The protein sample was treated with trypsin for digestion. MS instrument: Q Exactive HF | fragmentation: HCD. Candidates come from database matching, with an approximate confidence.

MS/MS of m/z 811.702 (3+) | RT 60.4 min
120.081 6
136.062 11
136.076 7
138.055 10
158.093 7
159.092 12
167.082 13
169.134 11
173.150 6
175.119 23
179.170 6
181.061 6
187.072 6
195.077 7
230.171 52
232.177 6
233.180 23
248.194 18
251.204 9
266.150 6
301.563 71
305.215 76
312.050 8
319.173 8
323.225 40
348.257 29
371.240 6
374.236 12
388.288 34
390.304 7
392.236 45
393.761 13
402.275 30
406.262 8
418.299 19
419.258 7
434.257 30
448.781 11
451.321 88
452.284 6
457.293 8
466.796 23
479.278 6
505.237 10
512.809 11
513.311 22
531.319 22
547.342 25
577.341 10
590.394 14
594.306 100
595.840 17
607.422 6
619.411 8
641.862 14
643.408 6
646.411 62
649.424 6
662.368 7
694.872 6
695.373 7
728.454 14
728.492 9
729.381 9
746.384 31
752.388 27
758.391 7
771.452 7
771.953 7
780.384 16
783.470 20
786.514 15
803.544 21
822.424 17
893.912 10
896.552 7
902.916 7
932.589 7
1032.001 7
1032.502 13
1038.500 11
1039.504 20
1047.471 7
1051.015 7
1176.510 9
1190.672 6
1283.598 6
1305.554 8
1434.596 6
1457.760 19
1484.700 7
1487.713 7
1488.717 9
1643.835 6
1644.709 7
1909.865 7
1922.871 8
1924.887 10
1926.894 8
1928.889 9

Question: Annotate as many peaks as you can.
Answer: 159.092 = immonium W; 305.215 = whole tag; 393.761 = y4-NH3^2+; 402.275 = y4^2+; 451.321 = y1; 466.796 = y5^2+; 479.278 = b2; 531.319 = y6^2+; 590.394 = y2-NH3; 594.306 = b3; 595.840 = y7^2+; 607.422 = y2; 694.872 = y9-H3PO4^2+; 695.373 = y9-H3PO4^2+ M+1; 752.388 = a4; 780.384 = b4; 786.514 = y4-NH3; 803.544 = y4; 932.589 = y5; 1190.672 = y7

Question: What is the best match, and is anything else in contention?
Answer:
* [TMTpro]-SSDWS[Phospho]S[Phospho]EEEEPVRK[TMTpro], probability 0.99